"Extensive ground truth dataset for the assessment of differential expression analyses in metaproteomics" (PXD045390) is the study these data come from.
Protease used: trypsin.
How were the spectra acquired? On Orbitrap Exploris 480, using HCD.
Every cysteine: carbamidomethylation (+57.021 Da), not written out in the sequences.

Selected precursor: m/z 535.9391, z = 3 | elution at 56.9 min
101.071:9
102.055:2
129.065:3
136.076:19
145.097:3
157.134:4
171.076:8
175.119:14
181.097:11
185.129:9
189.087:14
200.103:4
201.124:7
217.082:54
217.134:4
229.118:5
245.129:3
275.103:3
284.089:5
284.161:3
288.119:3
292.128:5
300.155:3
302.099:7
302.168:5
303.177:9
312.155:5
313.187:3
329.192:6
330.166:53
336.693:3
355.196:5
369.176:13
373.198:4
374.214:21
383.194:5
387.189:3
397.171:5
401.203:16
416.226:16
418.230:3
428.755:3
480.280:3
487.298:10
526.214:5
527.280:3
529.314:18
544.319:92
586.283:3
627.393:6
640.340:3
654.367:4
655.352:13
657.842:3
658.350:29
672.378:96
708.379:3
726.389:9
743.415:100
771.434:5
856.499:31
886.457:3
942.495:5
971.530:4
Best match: YQPFQAEDPVQKR - 0.90
Elemental formula: C72H108N20O22 | Calculated monoisotopic mass: 1604.7947 Da | Precursor mass error: +0.5 ppm | Bond coverage: 4 of 12 | Observed mass: 1604.795 Da | Residues whose order the peaks leave open: Y1-Q2, P3-Q5, A6-D8, P9-K12
Marked peaks: 175.119 [y1]; 627.393 [y5]; 942.495 [y8]; 657.842 [y11++]; 292.128 [b2]; 275.103 [b2-NH3]; 101.071 [imm. Q]; 102.055 [imm. E]; 136.076 [imm. Y]
Probably co-isolated: TDLAQGLAQR, charge 2, m/z 536.79; its peaks: 217.082 [b2]; 303.177 [y2]; 330.166 [b3]; 374.214 [y3]; 401.203 [b4]; 487.298 [y4]; 544.319 [y5]; 586.283 [b6]; 672.378 [y6]; 743.415 [y7]; 856.499 [y8]; 971.530 [y9]